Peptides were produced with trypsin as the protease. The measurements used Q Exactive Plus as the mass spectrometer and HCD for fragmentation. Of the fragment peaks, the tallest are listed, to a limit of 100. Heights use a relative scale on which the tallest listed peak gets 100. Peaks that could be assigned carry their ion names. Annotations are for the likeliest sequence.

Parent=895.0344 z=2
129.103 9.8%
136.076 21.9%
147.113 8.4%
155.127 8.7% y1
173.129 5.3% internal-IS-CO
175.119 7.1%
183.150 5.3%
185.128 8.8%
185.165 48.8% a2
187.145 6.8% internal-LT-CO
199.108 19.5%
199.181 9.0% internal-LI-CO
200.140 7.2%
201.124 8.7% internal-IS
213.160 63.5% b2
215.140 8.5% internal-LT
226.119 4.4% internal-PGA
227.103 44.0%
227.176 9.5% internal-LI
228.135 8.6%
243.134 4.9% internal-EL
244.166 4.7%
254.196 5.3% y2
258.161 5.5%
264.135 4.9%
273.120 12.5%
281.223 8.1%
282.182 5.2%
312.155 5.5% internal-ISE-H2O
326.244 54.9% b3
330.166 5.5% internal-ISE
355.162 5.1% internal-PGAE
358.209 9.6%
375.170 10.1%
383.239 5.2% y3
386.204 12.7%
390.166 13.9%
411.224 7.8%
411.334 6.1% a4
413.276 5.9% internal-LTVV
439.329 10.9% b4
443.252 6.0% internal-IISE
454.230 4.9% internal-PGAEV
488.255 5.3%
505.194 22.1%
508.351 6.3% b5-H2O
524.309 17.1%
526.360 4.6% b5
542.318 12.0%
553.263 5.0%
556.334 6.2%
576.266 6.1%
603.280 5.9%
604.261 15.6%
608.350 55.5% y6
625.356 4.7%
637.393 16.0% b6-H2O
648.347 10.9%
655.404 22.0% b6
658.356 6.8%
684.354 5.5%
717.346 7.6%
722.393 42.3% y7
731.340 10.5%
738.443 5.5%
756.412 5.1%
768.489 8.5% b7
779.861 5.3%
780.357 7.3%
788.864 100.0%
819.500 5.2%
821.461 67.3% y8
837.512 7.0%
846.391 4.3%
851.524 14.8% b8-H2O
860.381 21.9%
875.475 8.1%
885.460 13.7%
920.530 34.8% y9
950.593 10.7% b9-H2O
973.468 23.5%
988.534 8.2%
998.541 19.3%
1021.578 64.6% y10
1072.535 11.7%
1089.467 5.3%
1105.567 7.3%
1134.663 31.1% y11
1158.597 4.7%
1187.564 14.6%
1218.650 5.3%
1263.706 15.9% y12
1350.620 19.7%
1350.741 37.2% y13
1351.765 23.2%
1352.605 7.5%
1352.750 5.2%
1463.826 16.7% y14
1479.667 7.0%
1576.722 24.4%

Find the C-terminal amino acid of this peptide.
Lysine, i.e. K.

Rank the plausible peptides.
VLIISELTVVNPGAEVK[+8.0142] (prob. 0.99)

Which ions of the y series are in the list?
y1, y2, y3, y6, y7, y8, y9, y10, y11, y12, y13 and y14.

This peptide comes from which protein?
Replication protein A 70 kDa DNA-binding subunit (RPA1, Q24492), residues 96 to 112.